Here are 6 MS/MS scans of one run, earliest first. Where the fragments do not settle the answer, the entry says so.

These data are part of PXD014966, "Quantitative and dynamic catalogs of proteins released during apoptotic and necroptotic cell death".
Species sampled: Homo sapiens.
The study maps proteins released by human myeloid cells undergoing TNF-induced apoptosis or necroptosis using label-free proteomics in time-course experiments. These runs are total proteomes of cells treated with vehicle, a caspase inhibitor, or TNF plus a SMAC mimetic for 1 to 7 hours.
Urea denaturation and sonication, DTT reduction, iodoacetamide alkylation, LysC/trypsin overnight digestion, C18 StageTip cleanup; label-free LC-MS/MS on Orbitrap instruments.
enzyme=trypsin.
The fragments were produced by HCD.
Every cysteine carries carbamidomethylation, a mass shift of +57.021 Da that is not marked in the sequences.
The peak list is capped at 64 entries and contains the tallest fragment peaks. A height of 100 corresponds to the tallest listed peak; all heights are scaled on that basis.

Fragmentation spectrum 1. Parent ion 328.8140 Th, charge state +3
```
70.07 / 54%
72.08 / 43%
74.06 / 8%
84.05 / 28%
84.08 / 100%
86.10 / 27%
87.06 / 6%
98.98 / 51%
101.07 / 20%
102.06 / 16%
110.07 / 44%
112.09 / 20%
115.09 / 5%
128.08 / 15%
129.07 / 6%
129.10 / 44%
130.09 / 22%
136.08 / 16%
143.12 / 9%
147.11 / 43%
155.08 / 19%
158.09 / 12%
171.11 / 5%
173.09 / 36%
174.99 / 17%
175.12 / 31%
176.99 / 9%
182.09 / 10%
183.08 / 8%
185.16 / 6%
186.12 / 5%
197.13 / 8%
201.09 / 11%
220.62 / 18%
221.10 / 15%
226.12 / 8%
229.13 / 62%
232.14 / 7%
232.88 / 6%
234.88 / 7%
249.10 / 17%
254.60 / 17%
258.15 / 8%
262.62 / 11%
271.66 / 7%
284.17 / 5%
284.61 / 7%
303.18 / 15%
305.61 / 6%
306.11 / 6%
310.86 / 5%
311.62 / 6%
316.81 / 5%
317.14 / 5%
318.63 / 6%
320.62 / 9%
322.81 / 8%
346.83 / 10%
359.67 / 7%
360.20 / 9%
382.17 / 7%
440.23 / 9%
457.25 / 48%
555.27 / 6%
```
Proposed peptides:
  EHYDHQR, 0.80
Observed mass: 983.420 Da
Interpreted peaks: 84.05 imm E-H2O, 101.07 imm Q, 102.06 a1, 110.07 imm H, 112.09 imm R-NH3, 136.08 imm Y, 158.09 y1-NH3, 175.12 y1, 220.62 y3^2+, 249.10 b2-H2O, 303.18 y2, 322.81 precursor-H2O^3+, 359.67 y5^2+, 440.23 y3, 555.27 y4

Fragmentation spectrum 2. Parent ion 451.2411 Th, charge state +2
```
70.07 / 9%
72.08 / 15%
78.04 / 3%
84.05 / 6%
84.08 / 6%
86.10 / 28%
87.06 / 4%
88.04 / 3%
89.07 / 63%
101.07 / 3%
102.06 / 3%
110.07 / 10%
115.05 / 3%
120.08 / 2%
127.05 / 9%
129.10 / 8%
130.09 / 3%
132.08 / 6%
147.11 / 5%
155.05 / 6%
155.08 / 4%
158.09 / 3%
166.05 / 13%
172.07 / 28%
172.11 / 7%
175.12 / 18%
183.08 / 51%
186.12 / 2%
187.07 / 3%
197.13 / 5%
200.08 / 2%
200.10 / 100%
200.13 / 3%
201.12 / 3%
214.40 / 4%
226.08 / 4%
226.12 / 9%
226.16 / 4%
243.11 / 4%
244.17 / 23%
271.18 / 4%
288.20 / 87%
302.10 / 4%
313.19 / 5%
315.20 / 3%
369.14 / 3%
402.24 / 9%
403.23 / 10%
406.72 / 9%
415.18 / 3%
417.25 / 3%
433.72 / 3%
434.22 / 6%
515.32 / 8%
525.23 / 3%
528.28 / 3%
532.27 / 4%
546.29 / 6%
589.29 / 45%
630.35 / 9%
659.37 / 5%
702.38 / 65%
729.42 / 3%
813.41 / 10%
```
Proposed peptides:
  AQLGEDIR, 0.95
PTMs: none | Observed mass: 900.468 Da
Interpreted peaks: 84.05 imm E-H2O, 86.10 imm L/I, 88.04 imm D, 101.07 imm Q, 102.06 imm E, 158.09 y1-NH3, 172.11 a2, 175.12 y1, 183.08 b2-NH3, 187.07 internal GE, 200.10 b2, 271.18 y2-NH3, 288.20 y2, 302.10 internal GED, 313.19 b3, 403.23 y3, 406.72 y7-H2O^2+, 415.18 internal LGED, 532.27 y4, 589.29 y5, 702.38 y6, 813.41 y7-NH3

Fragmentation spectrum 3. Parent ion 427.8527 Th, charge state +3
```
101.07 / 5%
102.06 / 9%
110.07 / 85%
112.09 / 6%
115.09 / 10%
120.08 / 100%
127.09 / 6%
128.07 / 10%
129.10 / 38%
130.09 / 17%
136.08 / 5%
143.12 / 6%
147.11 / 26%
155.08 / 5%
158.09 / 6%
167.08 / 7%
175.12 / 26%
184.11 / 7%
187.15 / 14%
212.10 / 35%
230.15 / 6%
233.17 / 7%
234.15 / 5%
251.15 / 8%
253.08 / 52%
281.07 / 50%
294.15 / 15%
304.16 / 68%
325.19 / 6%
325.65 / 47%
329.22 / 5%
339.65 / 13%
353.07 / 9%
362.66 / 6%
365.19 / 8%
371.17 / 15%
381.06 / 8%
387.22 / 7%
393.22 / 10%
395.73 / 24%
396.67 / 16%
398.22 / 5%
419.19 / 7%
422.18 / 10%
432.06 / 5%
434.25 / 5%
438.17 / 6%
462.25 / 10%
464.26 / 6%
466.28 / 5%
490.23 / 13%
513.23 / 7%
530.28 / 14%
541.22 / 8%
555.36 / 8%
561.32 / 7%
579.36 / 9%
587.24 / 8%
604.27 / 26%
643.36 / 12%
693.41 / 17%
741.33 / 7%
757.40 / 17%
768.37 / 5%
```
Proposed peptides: unassigned
Observed mass: 1280.536 Da

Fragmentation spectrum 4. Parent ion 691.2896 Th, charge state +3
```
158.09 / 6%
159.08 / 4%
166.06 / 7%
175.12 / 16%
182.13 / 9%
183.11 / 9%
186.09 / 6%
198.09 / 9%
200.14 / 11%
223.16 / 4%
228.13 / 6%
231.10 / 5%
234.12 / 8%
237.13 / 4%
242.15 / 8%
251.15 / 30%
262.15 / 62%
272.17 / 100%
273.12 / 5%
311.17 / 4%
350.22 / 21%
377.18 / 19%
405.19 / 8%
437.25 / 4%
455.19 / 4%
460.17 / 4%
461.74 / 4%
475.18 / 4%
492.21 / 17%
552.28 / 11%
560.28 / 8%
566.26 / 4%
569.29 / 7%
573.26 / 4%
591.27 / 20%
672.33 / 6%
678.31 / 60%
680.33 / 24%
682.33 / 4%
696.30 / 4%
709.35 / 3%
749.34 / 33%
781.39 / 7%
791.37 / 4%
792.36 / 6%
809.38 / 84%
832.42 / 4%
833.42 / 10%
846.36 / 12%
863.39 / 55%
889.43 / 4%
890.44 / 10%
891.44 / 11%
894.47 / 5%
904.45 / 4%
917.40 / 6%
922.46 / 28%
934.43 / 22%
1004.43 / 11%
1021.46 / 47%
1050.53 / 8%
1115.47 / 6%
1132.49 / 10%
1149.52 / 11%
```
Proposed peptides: not identified
Observed mass: 2070.847 Da
Several fragments fit a peptide of similar m/z: IHVSDQELQSANASVDDSR, 3+, precursor 690.99. Ions: 175.12 y1, 251.15 b2, 262.15 y2, 350.22 b3, 377.18 y3, 437.25 b4, 492.21 y4, 552.28 b5, 591.27 y5, 678.31 y6, 680.33 b6, 749.34 y7, 809.38 b7, 863.39 y8, 922.46 b8, 934.43 y9, 1021.46 y10, 1050.53 b9, 1149.52 y11

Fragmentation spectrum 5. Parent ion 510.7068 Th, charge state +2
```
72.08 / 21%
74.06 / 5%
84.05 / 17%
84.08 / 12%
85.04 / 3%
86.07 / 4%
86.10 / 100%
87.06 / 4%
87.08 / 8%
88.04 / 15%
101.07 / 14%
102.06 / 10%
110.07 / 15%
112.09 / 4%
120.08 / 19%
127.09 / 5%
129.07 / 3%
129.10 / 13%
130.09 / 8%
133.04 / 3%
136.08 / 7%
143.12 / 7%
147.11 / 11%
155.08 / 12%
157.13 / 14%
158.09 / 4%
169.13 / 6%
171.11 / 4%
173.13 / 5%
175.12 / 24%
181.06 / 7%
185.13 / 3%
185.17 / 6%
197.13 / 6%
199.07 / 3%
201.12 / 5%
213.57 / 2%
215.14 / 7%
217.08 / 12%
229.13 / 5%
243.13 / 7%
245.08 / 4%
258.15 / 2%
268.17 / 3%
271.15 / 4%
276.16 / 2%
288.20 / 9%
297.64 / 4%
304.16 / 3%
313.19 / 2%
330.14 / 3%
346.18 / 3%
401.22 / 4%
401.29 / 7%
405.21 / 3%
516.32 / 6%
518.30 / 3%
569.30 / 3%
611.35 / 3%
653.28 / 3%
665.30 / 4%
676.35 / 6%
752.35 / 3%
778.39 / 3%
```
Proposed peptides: unidentified
Observed mass: 1019.399 Da

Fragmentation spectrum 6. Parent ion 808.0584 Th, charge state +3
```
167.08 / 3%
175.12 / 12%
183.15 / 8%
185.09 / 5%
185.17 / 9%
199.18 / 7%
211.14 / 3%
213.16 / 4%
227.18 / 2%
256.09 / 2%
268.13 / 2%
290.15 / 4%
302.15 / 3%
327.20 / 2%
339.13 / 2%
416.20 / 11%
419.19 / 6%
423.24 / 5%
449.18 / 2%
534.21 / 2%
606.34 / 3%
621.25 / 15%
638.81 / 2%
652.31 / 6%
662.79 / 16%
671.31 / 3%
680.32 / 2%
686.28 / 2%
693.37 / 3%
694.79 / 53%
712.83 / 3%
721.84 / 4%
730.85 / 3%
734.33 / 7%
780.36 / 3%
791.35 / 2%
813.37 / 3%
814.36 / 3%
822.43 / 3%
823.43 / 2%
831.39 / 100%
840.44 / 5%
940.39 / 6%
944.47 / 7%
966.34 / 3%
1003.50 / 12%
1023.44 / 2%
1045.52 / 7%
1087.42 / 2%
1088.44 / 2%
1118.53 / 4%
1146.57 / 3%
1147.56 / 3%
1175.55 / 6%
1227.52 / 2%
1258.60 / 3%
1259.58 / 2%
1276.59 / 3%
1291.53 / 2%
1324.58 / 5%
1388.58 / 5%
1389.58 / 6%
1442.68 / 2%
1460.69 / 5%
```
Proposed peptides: none found
Observed mass: 2421.153 Da
Several fragments fit a peptide of similar m/z: VINAAHSFYNGTTTLPISDEDR, 3+, precursor 807.73. Ions: 175.12 y1, 213.16 b2, 290.15 y2, 327.20 b3, 419.19 y3, 534.21 y4, 621.25 y5, 693.37 b7, 734.33 y6, 831.39 y7, 840.44 b8, 944.47 y8, 1003.50 b9, 1045.52 y9, 1146.57 y10